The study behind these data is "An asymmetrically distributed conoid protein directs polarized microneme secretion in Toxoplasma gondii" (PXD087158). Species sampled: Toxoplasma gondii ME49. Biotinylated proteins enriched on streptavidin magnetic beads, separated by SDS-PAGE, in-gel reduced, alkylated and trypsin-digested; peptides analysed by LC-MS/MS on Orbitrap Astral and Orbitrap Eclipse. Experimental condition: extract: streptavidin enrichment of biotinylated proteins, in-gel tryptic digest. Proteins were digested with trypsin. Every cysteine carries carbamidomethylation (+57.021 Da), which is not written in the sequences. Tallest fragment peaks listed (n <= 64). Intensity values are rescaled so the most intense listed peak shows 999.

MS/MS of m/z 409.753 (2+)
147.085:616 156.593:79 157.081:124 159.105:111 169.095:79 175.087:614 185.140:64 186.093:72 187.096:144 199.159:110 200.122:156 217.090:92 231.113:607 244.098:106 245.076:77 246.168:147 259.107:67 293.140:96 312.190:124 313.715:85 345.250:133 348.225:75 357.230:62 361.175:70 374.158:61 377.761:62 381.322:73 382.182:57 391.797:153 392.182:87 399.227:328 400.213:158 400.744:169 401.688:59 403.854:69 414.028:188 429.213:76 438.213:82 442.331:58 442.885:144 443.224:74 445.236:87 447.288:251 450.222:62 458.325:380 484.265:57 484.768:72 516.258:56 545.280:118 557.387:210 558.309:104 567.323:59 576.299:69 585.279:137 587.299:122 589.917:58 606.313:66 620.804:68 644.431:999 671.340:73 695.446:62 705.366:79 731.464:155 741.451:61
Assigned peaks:
m/z 244.098: b3-H2O
m/z 313.715: y6-H2O++
m/z 345.250: y3
m/z 357.230: y7-H2O++
m/z 361.175: b4
m/z 400.744: parent-H2O++
m/z 458.325: y4
m/z 644.431: y6
m/z 731.464: y7
Putative IDs:
1. SSSVIVVK [0.95]
Molecular formula: C36H67N9O12
Bond coverage: 4 of 7
Protein match: Uncharacterized protein (TGME49_220520, S8F5N7)
Protein's organism: Toxoplasma gondii